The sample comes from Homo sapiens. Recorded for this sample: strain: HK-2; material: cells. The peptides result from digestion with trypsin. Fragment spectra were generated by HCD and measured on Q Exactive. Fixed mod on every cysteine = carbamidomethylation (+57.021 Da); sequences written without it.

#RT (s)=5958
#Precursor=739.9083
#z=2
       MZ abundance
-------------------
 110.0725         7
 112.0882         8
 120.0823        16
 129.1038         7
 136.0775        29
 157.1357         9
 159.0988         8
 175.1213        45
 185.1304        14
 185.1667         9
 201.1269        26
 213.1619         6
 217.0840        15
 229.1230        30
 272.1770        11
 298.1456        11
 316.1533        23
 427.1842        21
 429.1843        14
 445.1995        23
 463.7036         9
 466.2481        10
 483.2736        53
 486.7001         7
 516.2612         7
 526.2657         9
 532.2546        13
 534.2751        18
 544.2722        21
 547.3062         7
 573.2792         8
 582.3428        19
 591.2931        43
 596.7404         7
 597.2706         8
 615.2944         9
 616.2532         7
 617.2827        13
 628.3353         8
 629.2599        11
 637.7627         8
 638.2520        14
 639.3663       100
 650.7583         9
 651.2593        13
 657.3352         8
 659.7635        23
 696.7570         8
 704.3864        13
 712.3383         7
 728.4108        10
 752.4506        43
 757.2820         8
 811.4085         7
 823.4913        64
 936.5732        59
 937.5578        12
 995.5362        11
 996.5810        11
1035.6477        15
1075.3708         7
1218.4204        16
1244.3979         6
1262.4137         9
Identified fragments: 712.34 y5 | 811.41 y6 +V | 995.54 y8 +AL | 185.13 b2 +IA | 129.10 y1-H2O | 157.14 a2 | 136.08 immonium Y
Ranking:
- IAEGIALVWESYK	tentative, 45%
- something unlisted	tentative, 55%
Neutral mass: 1477.802 Da